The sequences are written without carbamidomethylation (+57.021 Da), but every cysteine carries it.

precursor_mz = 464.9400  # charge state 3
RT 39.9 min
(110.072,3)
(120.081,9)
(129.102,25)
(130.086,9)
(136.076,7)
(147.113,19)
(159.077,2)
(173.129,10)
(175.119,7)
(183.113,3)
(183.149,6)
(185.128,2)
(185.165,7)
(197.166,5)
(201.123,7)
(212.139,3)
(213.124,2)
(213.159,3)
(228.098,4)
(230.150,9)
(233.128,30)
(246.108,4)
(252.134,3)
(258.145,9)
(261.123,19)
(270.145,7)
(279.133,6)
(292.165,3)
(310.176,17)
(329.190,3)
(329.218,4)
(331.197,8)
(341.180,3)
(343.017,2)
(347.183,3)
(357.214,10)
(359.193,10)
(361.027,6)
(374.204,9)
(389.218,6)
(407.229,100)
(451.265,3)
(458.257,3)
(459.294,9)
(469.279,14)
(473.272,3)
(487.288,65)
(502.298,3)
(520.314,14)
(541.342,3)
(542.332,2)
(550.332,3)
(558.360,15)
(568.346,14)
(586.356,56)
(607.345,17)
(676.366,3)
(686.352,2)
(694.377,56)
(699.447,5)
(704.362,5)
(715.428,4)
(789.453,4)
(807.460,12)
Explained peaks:
129.102  y1-18
130.086  y1-17
136.076  Y immonium
147.113  y1
173.129  internal LS-28
183.113  internal LS-18
185.165  internal IV-28
201.123  internal LS
212.139  b2-18
213.124  b2-17
213.159  internal IV
228.098  internal TSG-18
230.150  b2
233.128  internal PY-28
246.108  internal TSG
258.145  internal SGI
261.123  internal PY
292.165  y2-18
310.176  y2
357.214  internal SGIV
359.193  internal TSGI
374.204  b4
389.218  y3-18
407.229  y3
459.294  a5
469.279  b5-18
487.288  b5
520.314  y4
558.360  a6
568.346  b6-18
586.356  b6
607.345  y5
676.366  y6-18
694.377  y6
699.447  b7
789.453  y7-18
807.460  y7
Proposed sequence: KTSGIVLSSLPYK (secure, 99%)
Modified residues: none | Formula: C64H109N15O19 | Theoretical neutral mass: 1391.8024 Da | Mass error: -3.0 ppm | Taxon: Homo sapiens | Neutral mass: 1391.798 Da | Residues whose order the peaks leave open: K1-T2, S3-G4

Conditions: The sample was taken from Homo sapiens. Fragmentation used: HCD.